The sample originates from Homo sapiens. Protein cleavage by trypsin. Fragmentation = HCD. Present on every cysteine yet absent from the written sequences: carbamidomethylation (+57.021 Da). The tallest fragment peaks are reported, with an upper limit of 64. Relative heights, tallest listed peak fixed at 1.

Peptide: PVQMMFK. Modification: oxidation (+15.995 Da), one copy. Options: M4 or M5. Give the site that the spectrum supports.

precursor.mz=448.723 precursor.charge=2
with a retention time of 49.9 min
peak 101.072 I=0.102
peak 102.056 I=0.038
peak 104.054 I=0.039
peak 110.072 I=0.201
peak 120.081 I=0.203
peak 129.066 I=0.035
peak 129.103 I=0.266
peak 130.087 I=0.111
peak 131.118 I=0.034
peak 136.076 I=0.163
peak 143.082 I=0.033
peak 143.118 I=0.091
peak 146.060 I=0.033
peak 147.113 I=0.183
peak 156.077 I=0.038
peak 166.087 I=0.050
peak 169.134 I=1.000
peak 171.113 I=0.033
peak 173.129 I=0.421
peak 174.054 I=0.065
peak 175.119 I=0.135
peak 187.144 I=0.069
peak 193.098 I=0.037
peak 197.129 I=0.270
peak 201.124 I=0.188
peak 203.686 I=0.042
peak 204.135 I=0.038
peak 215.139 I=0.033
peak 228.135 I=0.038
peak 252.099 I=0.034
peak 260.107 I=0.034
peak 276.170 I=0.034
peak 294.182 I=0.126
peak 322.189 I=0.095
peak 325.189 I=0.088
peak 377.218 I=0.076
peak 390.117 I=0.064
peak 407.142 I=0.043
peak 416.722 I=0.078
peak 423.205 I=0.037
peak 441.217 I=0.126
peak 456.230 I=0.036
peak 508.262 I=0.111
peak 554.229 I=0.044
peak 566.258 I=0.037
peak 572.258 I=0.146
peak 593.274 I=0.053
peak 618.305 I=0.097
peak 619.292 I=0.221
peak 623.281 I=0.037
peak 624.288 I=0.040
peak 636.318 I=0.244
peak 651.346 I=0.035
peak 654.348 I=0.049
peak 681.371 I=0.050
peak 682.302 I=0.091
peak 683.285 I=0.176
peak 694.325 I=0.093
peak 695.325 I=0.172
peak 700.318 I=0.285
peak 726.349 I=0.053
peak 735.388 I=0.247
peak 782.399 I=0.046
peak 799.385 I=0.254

M5 fits y3 at 441.217 and b4 at 456.230; the alternative, M4, fails to. The peptide is PVQMM[Oxidation]FK, with the modification on M5.

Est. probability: 99%
Peak assignments:
immonium Q: 101.072
immonium M: 104.054
immonium F: 120.081
y1-H2O: 129.103
y1-NH3: 130.087
y1: 147.113
a2: 169.134
b2: 197.129
int(VQ): 228.135
int(QM): 260.107
y2-H2O: 276.170
y2: 294.182
b3: 325.189
y3-CH4SO: 377.218
int(QMM[Oxidation]): 407.142
parent-CH4SO²⁺: 416.722
y3-H2O: 423.205
y3: 441.217
b4: 456.230
y4-CH4SO: 508.262
y4: 572.258
y5-CH4SO: 636.318
y5-NH3: 683.285
y5: 700.318
y6-CH4SO: 735.388
y6: 799.385